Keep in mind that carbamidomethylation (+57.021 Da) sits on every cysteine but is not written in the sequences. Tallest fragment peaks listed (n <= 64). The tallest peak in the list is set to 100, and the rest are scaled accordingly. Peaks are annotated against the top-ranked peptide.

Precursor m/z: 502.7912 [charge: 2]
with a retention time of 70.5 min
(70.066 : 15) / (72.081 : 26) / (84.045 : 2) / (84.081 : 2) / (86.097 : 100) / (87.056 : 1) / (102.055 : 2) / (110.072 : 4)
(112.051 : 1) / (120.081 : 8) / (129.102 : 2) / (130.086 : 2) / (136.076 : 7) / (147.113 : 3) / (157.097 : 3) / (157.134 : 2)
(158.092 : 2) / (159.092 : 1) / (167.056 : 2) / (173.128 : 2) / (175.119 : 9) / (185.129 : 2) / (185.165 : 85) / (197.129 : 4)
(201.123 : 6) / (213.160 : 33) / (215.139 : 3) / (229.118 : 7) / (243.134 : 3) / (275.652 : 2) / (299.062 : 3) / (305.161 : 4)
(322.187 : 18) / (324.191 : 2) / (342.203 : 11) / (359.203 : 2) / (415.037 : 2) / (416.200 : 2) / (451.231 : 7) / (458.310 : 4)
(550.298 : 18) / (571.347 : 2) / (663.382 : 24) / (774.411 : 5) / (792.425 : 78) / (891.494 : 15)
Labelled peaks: Imm-V at 72.081 | Imm-E-H2O at 84.045 | Imm-L/I at 86.097 | Imm-E at 102.055 | Imm-F at 120.081 | y1-NH3 at 158.092 | y1 at 175.119 | a2 at 185.165 | VE-CO internal at 201.123 | b2 at 213.160 | EI-CO internal at 215.139 | VE internal at 229.118 | EI internal at 243.134 | y4^2 at 275.652 | y2-NH3 at 305.161 | y2 at 322.187 | b3-H2O at 324.191 | b3 at 342.203 | y3 at 451.231 | y4 at 550.298 | y5 at 663.382 | y6-H2O at 774.411 | y6 at 792.425 | y7 at 891.494
Possible sequences: {"IVEIVEFR": "toss-up, 50%", "IVELVEFR": "toss-up, 50%"}
The sequence fits with Ile and with Leu.
Measured neutral mass: 1003.568 Da

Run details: Sample from Methylocystis hydrogenophila. The enzyme used for digestion was trypsin. Instrument | Q Exactive.